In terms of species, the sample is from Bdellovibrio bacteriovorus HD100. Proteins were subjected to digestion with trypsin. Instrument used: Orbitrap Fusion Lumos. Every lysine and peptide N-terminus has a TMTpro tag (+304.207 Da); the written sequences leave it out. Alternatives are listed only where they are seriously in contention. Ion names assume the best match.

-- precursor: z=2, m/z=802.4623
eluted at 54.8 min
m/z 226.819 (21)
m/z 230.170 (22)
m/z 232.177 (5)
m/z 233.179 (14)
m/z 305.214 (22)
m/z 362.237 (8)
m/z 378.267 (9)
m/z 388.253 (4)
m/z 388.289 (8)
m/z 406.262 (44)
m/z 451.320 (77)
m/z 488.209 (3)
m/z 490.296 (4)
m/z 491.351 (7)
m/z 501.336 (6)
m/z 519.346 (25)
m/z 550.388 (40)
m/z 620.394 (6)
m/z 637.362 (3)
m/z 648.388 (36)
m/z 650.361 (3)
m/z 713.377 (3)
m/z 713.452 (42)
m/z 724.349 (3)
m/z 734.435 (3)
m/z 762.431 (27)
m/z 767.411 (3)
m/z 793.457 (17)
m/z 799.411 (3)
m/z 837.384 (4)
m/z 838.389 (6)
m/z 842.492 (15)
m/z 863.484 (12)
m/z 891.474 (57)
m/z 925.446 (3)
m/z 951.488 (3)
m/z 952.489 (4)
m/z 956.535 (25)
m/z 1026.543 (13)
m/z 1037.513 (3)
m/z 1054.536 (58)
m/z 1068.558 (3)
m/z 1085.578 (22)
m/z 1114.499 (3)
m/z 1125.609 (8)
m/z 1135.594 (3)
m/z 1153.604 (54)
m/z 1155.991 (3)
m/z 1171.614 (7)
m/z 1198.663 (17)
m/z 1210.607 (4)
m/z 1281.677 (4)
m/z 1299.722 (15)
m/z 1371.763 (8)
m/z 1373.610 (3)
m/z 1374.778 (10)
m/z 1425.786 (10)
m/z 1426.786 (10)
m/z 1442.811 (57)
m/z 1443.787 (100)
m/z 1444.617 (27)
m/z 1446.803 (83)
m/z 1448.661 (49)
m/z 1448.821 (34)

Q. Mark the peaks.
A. 451.32: y1, 550.39: y2, 713.45: y3, 842.49: y4, 956.54: y5, 1085.58: y6, 1198.66: y7, 406.26: b1, 519.35: b2, 648.39: b3, 762.43: b4, 891.47: b5, 1054.54: b6, 1153.60: b7, 1068.56: y6-NH3, 501.34: b2-H2O, 1037.51: b6-NH3, 1135.59: b7-H2O, 378.27: a1, 491.35: a2, 620.39: a3, 734.44: a4, 863.48: a5, 1026.54: a6, 1125.61: a7, 793.46: prec-H2O(2+), 305.21: tag ion

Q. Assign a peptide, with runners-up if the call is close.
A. TIENEYVK, probability 99%

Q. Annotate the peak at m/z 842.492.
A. The annotation at m/z 842.492 is y4, which stands for the last 4 residues (EYVK), charge 1+.